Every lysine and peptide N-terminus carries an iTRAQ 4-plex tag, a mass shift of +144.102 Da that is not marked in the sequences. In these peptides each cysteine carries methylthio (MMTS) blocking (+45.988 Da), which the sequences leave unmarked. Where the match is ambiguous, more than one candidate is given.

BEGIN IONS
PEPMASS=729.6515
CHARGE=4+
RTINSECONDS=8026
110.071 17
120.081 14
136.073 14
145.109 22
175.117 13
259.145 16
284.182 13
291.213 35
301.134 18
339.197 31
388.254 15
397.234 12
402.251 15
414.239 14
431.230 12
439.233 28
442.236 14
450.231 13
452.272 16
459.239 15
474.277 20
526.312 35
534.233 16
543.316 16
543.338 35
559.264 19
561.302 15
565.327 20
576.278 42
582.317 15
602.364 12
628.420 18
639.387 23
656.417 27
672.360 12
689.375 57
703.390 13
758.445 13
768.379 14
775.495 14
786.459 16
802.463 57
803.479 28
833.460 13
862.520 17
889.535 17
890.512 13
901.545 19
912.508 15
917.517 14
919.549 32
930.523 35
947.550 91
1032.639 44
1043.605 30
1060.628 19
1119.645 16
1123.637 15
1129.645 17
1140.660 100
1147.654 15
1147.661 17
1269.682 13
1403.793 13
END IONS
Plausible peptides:
1) RIELFSGISQENQEPLQILHYTR, 99%
Modified residues: only the fixed ones
Bond coverage: 16 of 22
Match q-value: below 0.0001
Neutral mass: 2914.577 Da
Fragment matches:
110.071	immonium H
120.081	immonium F
136.073	immonium Y
145.109	intact tag
175.117	y1
259.145	y2-NH3
402.251	b5²⁺
439.233	y3
474.277	b7²⁺
526.312	b3-NH3
543.338	b3
559.264	y4-NH3
565.327	b9-H2O²⁺
576.278	y4
639.387	b4-NH3
656.417	b4
672.360	y5-NH3
689.375	y5
775.495	a5
786.459	b5-NH3
802.463	y6
803.479	b5
890.512	b6
912.508	y7-H2O
919.549	a7
930.523	y7
947.550	b7
1032.639	a8
1043.605	y8
1060.628	b8
1123.637	y9-NH3
1129.645	b9-H2O
1140.660	y9
1147.661	b9
1269.682	y10

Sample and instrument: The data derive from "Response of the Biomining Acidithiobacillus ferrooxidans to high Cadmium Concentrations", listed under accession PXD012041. Biological source: Acidithiobacillus ferrooxidans ATCC 53993. Sample details: strain: ATCC 53993; material: cells; itraq mix: control (114), adapted to 100 mM CdSO4 (115), 60 min shock in 75 mM CdSO4 (116). The digesting enzyme was trypsin. These spectra were measured on TripleTOF 5600.